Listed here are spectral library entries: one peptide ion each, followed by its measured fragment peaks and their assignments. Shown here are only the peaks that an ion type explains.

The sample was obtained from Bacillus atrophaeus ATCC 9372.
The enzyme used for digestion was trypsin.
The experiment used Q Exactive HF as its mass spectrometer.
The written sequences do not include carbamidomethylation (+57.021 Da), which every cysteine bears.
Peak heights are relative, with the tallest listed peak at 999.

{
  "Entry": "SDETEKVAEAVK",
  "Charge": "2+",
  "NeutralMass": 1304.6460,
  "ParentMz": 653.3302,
  "mz_values": [102.055,129.102,130.086,147.112,171.113,175.071,201.086,203.066,203.101,213.087,231.097,240.134,245.077,246.181,258.145,272.124,314.098,317.218,332.106,359.192,371.192,415.141,428.251,433.154,446.259,487.779,499.287,517.297,543.296,544.190,552.301,562.197,598.357,609.811,616.365,644.325,690.288,744.462,771.349,789.352,860.398,873.505,974.548,989.435,1042.468,1060.476,1103.602,1159.544],
  "intensity_values": [154,564,509,999,49,130,42,526,53,114,83,117,48,295,55,64,65,301,226,48,133,148,109,135,92,211,126,340,189,147,332,123,107,164,395,238,93,417,102,174,147,341,283,145,61,314,83,92],
  "annotation": ["immonium E","y1-18","y1-17","y1","VA internal","a2","AE internal","b2","ET-28 internal","ET-18 internal","ET internal","EK-18 internal","DE internal","y2","EK internal","AEA internal","b3-18","y3","b3","TEK internal","VAEA internal","b4-18","y4-18","b4","y4","y9^2","y5-18","y5","y10-18^2","b5-18","y10^2","b5","y6-18","y11^2","y6","prec-18^2","b6","y7","b7-18","b7","b8","y8","y9","b9","b10-18","b10","y10","b11"]
}
How sure: firm

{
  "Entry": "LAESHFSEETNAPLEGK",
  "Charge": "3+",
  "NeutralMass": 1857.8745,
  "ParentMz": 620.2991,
  "mz_values": [129.102,130.086,147.112,157.133,183.149,185.128,204.134,211.144,272.161,315.164,333.176,340.187,538.264,543.314,566.253,614.349,728.388,772.357,829.437,837.868,873.396,901.399,1030.434],
  "intensity_values": [269,98,102,343,104,276,188,135,160,211,201,169,131,999,79,282,227,75,157,95,121,135,97],
  "annotation": ["y1-18","y1-17","y1","a2","PL-28 internal","b2","y2","PL internal","y5^2","y3-18","y3","PLE internal","b5","y5","b10^2","y6","y7","b7","y8","y15^2","y16^2","b8","b9"]
}
How sure: firm

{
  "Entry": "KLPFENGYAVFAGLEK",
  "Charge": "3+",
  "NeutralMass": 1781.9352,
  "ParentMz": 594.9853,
  "mz_values": [129.102,130.086,136.076,143.118,147.113,171.113,217.134,219.112,219.149,242.150,242.186,245.129,247.142,258.145,276.157,332.684,374.170,446.261,488.212,517.298,545.232,664.367,708.301,714.339,763.434,769.386,786.415,834.470,949.475,1020.506,1119.572],
  "intensity_values": [779,112,858,257,182,114,85,90,113,104,88,68,52,115,108,50,111,332,128,519,104,999,58,62,415,124,334,490,196,309,62],
  "annotation": ["y1-18","y1-17","immonium Y","AV-28 internal","y1","AV internal","PF-28 internal","FA internal","VF-28 internal","AGL internal","b2","PF internal","VF internal","y2-18","y2","y6^2","PFE internal","y4","PFEN internal","y5","PFENG internal","y6","PFENGY internal","y13-17^2","y7","b7-17","b7","y8","b8","b9","b10"]
}
How sure: firm